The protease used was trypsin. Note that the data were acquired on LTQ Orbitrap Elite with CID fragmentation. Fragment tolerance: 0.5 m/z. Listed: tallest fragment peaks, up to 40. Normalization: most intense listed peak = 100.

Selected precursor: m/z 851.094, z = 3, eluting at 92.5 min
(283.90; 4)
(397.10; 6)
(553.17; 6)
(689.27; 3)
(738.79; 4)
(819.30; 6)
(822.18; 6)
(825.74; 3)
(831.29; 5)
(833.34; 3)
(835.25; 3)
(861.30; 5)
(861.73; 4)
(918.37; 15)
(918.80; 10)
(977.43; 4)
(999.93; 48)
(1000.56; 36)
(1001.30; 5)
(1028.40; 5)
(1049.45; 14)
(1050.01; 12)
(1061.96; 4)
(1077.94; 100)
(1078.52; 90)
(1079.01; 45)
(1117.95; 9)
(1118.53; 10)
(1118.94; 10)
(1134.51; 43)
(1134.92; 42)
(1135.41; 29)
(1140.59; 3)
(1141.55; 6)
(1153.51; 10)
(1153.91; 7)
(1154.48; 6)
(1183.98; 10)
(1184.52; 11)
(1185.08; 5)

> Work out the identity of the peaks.
819.30 = y7, 977.43 = y9, 689.27 = y12 2+, 738.79 = y13 2+, 918.37 = y16 2+, 999.93 = y17 2+, 1049.45 = y18 2+, 1077.94 = y19 2+, 1134.51 = y20 2+, 1184.52 = y21 2+, 283.90 = b3, 397.10 = b4, 553.17 = b6, 1118.53 = b20 2+, 1153.51 = b21 2+

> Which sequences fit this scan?
SPVLGVYDEDVDRESAFELLAAR (prob. 0.99)

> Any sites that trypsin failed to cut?
1 missed: after R13.

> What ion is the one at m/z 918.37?
The signal at m/z 918.37 is annotated y16 2+: the last 16 residues (DEDVDRESAFELLAAR), charge 2+.

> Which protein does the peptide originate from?
ATP-binding protein (A4A59_11825, A0A154INI2, Rhizobium leguminosarum), residues 410 to 432 (shared; other genes: 3).